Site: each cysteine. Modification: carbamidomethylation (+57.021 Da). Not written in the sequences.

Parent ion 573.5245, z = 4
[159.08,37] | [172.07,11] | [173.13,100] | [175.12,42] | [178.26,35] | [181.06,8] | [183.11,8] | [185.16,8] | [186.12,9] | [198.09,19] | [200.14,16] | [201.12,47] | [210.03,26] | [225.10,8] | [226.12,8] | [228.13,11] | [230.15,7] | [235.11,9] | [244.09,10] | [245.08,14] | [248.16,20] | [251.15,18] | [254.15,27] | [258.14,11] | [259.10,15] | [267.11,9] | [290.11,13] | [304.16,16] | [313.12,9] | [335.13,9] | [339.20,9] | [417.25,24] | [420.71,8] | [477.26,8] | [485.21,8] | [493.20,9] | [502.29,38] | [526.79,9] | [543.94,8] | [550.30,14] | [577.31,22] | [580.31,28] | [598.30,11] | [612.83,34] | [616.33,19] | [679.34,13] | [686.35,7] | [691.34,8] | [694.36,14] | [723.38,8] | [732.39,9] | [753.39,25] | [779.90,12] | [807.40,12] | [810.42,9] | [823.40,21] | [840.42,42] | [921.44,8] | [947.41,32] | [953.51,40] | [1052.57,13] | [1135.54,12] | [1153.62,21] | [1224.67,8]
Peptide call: LHEAHFKEM(+15.99)ESIDQYIER
Est. probability: 90%
Mods: oxidation on M9; Chemical formula: C100H151N27O33S; Share of listed intensity explained: 14%; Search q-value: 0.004; From protein: Nucleolar and spindle-associated protein 1 (NUSAP1, Q9BXS6); Protein positions: 188-205; Measured neutral mass: 2290.069 Da; Order not shown by the fragments: L1-H2, E3-A4, H5-I12, D13-Q14
Explained peaks:
* 175.12 = y1
* 580.31 = y4
* 417.25 = y3
* 823.40 = y6
* 251.15 = b2
* 304.16 = y2
* 691.34 = y5-NH3
* 226.12 = b4 2+

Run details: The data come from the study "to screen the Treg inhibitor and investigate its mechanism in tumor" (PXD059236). The sample comes from Homo sapiens. Peptides were generated by digestion with trypsin. Run on Orbitrap Fusion Lumos, fragmented with HCD.